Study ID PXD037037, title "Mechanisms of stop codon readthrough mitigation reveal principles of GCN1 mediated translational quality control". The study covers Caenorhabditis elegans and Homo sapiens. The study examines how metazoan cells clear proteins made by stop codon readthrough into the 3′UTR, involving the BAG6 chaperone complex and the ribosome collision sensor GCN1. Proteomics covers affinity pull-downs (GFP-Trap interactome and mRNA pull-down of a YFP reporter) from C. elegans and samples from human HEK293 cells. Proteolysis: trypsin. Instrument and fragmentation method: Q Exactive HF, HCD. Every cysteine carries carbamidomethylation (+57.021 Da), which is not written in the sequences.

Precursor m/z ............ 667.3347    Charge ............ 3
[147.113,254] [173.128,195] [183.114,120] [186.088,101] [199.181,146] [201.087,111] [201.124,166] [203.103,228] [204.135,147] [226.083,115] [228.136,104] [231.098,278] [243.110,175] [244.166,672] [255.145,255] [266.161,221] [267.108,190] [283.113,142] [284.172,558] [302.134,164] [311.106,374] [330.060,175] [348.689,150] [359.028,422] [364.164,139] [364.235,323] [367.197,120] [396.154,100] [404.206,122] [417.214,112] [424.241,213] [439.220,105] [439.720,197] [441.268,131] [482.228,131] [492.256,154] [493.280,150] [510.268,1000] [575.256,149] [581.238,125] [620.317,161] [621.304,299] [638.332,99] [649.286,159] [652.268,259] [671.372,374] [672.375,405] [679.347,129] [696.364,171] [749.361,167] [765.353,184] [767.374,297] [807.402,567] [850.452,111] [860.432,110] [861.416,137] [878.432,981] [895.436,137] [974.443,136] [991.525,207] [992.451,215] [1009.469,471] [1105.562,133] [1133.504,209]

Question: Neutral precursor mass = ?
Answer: Taking the proton mass 1.00728 off the m/z and then multiplying by 3 gives 1998.982 Da.

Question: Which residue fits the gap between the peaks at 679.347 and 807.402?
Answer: That is a gap of 128.055, so it matches glutamine (Q) (residue mass 128.059).

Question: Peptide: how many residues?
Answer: The peptide is 17 residues long.

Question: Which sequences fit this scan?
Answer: LLHEEGQALNQEQPEHK
Reliability: 99%

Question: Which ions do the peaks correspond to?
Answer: y1+ 147.113; internal GQ 186.088; a2+ 199.181; internal LN 228.136; internal NQ 243.110; y2-H2O+ 266.161; internal HE 267.108; y2+ 284.172; internal PEH 364.164; b3+ 364.235; internal HEE 396.154; b7++ 404.206; y7-H2O++ 439.220; b8++ 439.720; y4-H2O+ 492.256; b4+ 493.280; y4+ 510.268; y5-H2O+ 620.317; y5-NH3+ 621.304; y5+ 638.332; b6+ 679.347; y6-H2O+ 749.361; y6+ 767.374; b7+ 807.402; b8-H2O+ 860.432; b8-NH3+ 861.416; b8+ 878.432; y7+ 895.436; b9+ 991.525; y8-NH3+ 992.451; y8+ 1009.469; b10+ 1105.562

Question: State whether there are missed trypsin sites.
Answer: No missed cleavages.